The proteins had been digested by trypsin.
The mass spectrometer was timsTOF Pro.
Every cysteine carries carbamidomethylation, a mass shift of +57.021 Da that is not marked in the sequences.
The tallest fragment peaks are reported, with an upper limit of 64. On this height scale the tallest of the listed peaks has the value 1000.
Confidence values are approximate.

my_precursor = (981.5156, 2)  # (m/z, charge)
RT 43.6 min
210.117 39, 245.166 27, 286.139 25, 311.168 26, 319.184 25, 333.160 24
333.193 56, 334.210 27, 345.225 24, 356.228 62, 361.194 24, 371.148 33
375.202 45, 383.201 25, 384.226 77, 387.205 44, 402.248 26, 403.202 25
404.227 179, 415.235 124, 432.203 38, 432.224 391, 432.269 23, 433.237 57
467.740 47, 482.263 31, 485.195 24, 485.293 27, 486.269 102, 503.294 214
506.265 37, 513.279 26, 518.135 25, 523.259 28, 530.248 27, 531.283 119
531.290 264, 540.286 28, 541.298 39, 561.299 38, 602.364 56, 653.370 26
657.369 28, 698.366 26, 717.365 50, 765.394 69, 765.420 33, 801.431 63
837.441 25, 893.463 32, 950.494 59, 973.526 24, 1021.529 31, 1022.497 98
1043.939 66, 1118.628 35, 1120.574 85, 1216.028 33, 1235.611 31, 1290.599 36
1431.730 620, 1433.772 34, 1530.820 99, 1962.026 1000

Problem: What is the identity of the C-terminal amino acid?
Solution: Arginine, symbol R.

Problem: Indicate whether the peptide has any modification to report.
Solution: No modification to report.

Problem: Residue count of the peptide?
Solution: 19 residues.

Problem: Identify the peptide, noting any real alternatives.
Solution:
  GGVFAVPVDVAGQPQHEVR [99%]

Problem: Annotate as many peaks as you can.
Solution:
540.286 → y4
765.394 → y6
893.463 → y7
950.494 → y8
1021.529 → y9
1120.574 → y10
1235.611 → y11
1431.730 → y13
1530.820 → y14
801.431 → y15(2+)
361.194 → b4
432.224 → b5
531.290 → b6
523.259 → y4-NH3
513.279 → b6-H2O
333.193 → a4
404.227 → a5
503.294 → a6
1962.026 → precursor
286.139 → int. DVA
375.202 → int. GVFA
415.235 → int. FAVP
482.263 → int. PVDVA

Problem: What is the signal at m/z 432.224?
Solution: For m/z 432.224, the assignment is b5: the first 5 residues (GGVFA), charge 1+.

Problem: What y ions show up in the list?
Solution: y4, y6, y7, y8, y9, y10, y11, y13, y14 and y15.